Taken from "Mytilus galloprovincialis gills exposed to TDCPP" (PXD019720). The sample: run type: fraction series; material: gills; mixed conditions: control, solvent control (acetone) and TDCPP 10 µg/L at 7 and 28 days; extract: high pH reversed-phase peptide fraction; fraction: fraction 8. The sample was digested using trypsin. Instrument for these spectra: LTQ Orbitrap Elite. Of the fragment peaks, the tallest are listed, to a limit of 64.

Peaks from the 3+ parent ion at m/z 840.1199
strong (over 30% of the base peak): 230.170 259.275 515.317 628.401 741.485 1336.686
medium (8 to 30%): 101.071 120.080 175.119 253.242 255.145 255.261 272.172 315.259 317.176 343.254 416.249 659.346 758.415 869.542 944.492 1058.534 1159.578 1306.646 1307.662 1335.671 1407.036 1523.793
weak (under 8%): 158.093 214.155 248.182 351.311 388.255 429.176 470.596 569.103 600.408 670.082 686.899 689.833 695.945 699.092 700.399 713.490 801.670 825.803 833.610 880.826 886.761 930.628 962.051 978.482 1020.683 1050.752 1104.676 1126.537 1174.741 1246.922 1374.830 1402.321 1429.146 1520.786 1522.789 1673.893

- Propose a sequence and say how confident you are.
  [+229.1629]-WVLIQQNTFTNWVNEQLR
Conf.: 99%

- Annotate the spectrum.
  175.119 is y1, 659.346 is y5, 758.415 is y6, 944.492 is y7, 1058.534 is y8, 1159.578 is y9, 1306.646 is y10, 416.249 is b1, 515.317 is b2, 628.401 is b3, 741.485 is b4, 869.542 is b5, 158.093 is y1-NH3, 388.255 is a1, 600.408 is a3, 713.490 is a4, 101.071 is immonium Q, 120.080 is immonium F, 230.170 is cleaved tag

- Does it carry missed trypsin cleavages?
  None were missed.

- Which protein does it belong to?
  Filamin (MGAL_10B000650, A0A8B6DL76), residues 23 to 40.

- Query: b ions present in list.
  b1, b2, b3, b4 and b5.

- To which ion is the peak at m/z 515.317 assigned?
  That's b2 at m/z 515.317, in other words the first 2 residues (WV), charge 1+.